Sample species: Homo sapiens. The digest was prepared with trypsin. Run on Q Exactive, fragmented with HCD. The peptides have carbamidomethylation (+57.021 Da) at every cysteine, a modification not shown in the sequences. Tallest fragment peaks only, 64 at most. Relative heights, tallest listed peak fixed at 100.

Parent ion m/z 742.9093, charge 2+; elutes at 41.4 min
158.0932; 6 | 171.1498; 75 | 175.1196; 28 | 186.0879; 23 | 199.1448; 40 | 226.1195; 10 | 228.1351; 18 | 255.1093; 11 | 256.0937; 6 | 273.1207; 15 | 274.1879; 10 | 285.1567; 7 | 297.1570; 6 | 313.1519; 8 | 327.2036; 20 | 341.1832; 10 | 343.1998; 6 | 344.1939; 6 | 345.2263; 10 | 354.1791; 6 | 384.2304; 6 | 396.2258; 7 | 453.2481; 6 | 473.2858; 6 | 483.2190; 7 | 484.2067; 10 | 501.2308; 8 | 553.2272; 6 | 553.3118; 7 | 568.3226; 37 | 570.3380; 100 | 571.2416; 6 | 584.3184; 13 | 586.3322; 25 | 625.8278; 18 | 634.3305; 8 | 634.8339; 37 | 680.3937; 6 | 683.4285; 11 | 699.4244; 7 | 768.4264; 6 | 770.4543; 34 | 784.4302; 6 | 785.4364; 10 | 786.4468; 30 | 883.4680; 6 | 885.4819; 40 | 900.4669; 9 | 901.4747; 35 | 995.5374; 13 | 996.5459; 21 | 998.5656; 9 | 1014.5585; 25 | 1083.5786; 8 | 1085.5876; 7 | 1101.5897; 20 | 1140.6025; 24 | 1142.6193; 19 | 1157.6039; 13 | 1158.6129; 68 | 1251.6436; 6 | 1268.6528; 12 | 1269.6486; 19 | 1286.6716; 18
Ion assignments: no ion series assigned
Proposed peptide: not identified
Measured neutral mass: 1483.804 Da